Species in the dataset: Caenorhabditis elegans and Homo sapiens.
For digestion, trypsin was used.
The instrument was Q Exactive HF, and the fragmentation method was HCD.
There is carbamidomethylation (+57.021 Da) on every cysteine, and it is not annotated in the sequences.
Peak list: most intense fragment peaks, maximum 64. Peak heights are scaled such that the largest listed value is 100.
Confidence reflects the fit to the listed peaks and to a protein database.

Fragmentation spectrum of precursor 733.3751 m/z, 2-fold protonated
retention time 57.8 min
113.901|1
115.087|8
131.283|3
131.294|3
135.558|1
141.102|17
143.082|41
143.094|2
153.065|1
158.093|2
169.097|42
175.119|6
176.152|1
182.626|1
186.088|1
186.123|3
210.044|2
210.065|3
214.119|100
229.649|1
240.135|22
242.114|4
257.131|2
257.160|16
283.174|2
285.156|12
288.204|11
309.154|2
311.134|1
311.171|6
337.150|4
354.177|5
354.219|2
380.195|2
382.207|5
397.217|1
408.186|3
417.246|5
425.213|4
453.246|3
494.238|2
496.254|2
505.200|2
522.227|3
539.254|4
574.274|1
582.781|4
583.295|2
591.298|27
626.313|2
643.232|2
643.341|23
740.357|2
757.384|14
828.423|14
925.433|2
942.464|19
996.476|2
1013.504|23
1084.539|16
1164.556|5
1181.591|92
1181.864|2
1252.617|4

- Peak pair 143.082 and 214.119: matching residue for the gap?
  For a gap of 71.037, the match is alanine (A), with residue mass 71.037.

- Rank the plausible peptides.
  AAAAPAANANPEELR (confidence 0.99)

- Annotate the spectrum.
  m/z 115.087: a2
m/z 141.102: internal AP-CO
m/z 143.082: b2
m/z 158.093: y1-NH3
m/z 169.097: internal AP
m/z 175.119: y1
m/z 186.088: internal AN
m/z 186.123: a3
m/z 214.119: b3
m/z 240.135: internal AAP
m/z 257.160: a4
m/z 285.156: b4
m/z 288.204: y2
m/z 311.171: internal AAAP
m/z 354.177: internal PAAN
m/z 382.207: b5
m/z 417.246: y3
m/z 425.213: internal PAANA
m/z 453.246: b6
m/z 539.254: internal PAANAN
m/z 582.781: y11-NH3++
m/z 591.298: y11++
m/z 626.313: y5-NH3
m/z 643.341: y5
m/z 740.357: y6-NH3
m/z 757.384: y6
m/z 828.423: y7
m/z 925.433: y8-NH3
m/z 942.464: y8
m/z 996.476: y9-NH3
m/z 1013.504: y9
m/z 1084.539: y10
m/z 1164.556: y11-NH3
m/z 1181.591: y11
m/z 1252.617: y12

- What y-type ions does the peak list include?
  y1, y2, y3, y5, y6, y7, y8, y9, y10, y11 and y12.

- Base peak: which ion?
  At m/z 214.119: b3, corresponding to the first 3 residues (AAA), charge 1+.